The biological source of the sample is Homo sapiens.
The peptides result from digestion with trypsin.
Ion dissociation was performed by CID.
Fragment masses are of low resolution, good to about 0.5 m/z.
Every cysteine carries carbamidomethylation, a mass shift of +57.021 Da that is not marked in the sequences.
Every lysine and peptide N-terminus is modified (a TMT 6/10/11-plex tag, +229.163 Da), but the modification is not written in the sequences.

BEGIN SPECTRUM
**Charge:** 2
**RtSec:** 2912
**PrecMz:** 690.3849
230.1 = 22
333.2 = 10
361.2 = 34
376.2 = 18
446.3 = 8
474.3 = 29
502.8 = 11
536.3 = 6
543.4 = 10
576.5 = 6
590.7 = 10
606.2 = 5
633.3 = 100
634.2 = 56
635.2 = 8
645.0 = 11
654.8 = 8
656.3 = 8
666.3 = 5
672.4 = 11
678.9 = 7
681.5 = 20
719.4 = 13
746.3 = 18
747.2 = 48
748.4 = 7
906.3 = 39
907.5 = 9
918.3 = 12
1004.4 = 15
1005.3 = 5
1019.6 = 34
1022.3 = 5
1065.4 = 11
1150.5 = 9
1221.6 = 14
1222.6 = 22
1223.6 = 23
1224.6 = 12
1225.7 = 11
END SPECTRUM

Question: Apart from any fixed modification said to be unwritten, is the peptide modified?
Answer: No.

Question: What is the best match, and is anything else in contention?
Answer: MICLPCK
How sure: 0.99

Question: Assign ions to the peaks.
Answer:
m/z 333.2: a1
m/z 361.2: b1
m/z 376.2: y1
m/z 446.3: a2
m/z 474.3: b2
m/z 536.3: y2
m/z 606.2: a3
m/z 633.3: y3
m/z 681.5: precursor-H2O²⁺
m/z 719.4: a4
m/z 746.3: y4
m/z 747.2: b4
m/z 748.4: b4 isotope
m/z 906.3: y5
m/z 1004.4: b6
m/z 1005.3: b6 isotope
m/z 1019.6: y6

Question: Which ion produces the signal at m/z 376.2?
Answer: The identity of the m/z 376.2 peak is y1: the last residue (K), charge 1+.

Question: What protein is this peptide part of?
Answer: Volume-regulated anion channel subunit LRRC8A (LRRC8A, Q8IWT6), residues 52 to 58.

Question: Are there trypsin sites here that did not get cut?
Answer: The peptide contains none.

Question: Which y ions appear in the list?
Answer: y1, y2, y3, y4, y5 and y6.